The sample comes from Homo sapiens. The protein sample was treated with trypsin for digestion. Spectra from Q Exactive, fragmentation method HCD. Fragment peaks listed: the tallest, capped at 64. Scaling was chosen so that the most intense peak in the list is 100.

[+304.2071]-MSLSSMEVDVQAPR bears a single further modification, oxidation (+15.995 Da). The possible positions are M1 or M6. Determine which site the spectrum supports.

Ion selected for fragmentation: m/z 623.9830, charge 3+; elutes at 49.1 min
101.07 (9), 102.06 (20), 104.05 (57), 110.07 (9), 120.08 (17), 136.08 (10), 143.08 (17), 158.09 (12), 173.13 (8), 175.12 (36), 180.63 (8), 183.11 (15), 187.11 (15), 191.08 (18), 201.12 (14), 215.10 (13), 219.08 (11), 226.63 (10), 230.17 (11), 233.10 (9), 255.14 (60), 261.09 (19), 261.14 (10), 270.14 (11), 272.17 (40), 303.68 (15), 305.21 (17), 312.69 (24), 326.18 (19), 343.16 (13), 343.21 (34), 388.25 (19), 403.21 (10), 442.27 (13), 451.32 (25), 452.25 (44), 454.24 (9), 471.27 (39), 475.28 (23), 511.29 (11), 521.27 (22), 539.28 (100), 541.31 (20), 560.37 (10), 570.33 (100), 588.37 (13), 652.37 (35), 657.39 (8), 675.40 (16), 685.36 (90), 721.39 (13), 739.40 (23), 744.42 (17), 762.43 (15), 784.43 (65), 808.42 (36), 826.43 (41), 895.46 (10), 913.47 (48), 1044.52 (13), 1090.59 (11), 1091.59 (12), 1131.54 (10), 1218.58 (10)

Position of the modification: M1. Written out: [+304.2071]-M[+15.9949]SLSSMEVDVQAPR. Take b1 at 452.25, b2 at 539.28 and b5 at 826.43: this evidence fits M1 and not M6.

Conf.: confident, 99%
Peaks accounted for: imm. Q at 101.07; imm. E at 102.06; imm. M at 104.05; y1-17 at 158.09; int SL-28 at 173.13; y1 at 175.12; int SL-18 at 183.11; int VD-28 at 187.11; int SM-28 at 191.08; int SL at 201.12; int VD at 215.10; int SM at 219.08; int ME-28 at 233.10; y2-17 at 255.14; int ME at 261.09; y2 at 272.17; whole tag at 305.21; y3-17 at 326.18; int DVQ at 343.16; y3 at 343.21; b1 at 452.25; y4-17 at 454.24; y4 at 471.27; b2-64 at 475.28; a2 at 511.29; b2-18 at 521.27; b2 at 539.28; y5 at 570.33; b3-64 at 588.37; b3 at 652.37; b4-64 at 675.40; y6 at 685.36; b4-18 at 721.39; b4 at 739.40; b5-64 at 762.43; y7 at 784.43; b5-18 at 808.42; b5 at 826.43; y8-18 at 895.46; y8 at 913.47; y9 at 1044.52; y10 at 1131.54; y11 at 1218.58